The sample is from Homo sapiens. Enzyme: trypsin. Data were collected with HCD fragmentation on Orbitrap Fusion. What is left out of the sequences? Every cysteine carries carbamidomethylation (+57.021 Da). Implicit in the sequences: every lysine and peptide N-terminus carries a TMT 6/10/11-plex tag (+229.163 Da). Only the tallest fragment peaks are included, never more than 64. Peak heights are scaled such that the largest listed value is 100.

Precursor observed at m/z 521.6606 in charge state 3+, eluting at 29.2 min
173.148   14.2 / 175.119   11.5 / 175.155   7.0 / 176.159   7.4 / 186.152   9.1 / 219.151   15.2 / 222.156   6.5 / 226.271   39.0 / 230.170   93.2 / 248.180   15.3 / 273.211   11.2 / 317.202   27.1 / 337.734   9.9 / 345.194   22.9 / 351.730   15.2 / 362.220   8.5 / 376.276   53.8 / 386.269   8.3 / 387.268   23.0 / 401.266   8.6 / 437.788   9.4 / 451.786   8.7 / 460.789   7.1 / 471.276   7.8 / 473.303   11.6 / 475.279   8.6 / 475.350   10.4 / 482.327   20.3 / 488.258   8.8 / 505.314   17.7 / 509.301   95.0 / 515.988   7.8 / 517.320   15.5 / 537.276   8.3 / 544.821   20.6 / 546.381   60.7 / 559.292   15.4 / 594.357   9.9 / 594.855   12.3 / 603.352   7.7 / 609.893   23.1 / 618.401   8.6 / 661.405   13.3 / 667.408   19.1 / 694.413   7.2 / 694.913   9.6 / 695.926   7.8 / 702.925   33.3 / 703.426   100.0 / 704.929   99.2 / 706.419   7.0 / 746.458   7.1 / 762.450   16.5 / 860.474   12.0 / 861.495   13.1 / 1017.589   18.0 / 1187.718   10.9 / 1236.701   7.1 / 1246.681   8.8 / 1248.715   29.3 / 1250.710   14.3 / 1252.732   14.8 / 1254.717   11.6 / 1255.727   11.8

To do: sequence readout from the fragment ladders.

Precursor neutral mass is 1561.960 Da (m/z 521.6606, charge state 3+).

y ions, from the C-terminus, starting at water plus a proton (19.018):
y1 376.276: +357.258 = K(+229.16)
y2 475.350: +99.074 = V
y3 546.381: +71.031 = A
y4 661.405: +115.024 = D
y5 762.450: +101.045 = T
Subtract the last y ion from the whole peptide (MH+): 800.52 = an unresolved gap

The b-ion series, read from the N-terminus, with a start of 1.007 (one proton):
b1 345.194: +344.187 = D with the terminal +229.16
b ion 1017.589: +672.395 = an unresolved gap
End of the b ladder to MH+ - H2O: 527.37 = an unresolved gap

Across the two ladders, b 345.194 to the complement of y 762.450: 456.33 = a gap that could be K(+229.16) + V

These singly charged ions give only part of the sequence: D<gap 456.33>TDAVK.

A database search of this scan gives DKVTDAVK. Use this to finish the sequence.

456.33 = K(tmt)V (calculated 456.326)
Whole peptide: calculated 1561.965 Da, measured 1561.960.

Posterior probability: 99%
Labelled peaks: y(1) = 376.276, y(2) = 475.350, y(3) = 546.381, y(4) = 661.405, y(5) = 762.450, y(7)^2+ = 609.893, b(1) = 345.194, b(2)^2+ = 351.730, b(3)^2+ = 401.266, b(4)^2+ = 451.786, b(5) = 1017.589, b(5)^2+ = 509.301, b(6)^2+ = 544.821, b(7) = 1187.718, b(7)^2+ = 594.357, a(1) = 317.202, p-17^3+ = 515.988, tag ion = 230.170, b(7)^2+ M+1 = 594.855